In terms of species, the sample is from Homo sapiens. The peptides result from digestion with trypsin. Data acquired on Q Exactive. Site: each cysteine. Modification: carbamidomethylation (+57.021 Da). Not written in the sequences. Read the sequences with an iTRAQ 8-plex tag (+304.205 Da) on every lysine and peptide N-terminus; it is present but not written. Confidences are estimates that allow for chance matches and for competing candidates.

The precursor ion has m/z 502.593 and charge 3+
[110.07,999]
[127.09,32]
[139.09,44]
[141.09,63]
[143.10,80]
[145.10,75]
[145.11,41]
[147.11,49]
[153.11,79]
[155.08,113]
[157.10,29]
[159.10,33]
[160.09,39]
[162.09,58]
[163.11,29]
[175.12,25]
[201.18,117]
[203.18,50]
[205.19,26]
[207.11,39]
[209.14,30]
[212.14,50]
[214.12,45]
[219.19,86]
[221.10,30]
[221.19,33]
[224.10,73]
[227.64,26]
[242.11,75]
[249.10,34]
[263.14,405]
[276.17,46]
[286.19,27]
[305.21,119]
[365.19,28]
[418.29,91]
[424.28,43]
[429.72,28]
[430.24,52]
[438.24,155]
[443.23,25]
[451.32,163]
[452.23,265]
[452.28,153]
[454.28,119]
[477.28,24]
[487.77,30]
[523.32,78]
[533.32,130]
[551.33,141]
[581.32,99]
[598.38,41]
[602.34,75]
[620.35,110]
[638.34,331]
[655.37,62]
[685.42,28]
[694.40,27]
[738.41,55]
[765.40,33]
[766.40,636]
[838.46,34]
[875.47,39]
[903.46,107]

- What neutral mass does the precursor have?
  1504.757 Da = 3 × (m/z − 1.00728).

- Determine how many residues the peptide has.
  The peptide has 11 residues.

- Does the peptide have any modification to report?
  No modifications to list.

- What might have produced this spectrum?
  FADQHVPGSPF [very strong]

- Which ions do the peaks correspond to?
  Imm-H 110.07 | b4 766.40 | y2 263.14 | b3 638.34 | b5(2+) 452.23 | b1 452.28 | cleaved tag 305.21 | internal-PG 155.08 | b5 903.46 | b2 523.32 | internal-PGS 242.11 | internal-PGS-18 224.10 | a4 738.41 | a1 424.28 | a5 875.47 | internal-PG-28 127.09 | internal-QHV 365.19 | b5-18(2+) 443.23

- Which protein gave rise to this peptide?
  Filamin-A (FLNA, P21333), residues 2120 to 2130.

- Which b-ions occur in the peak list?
  b1, b2, b3, b4 and b5.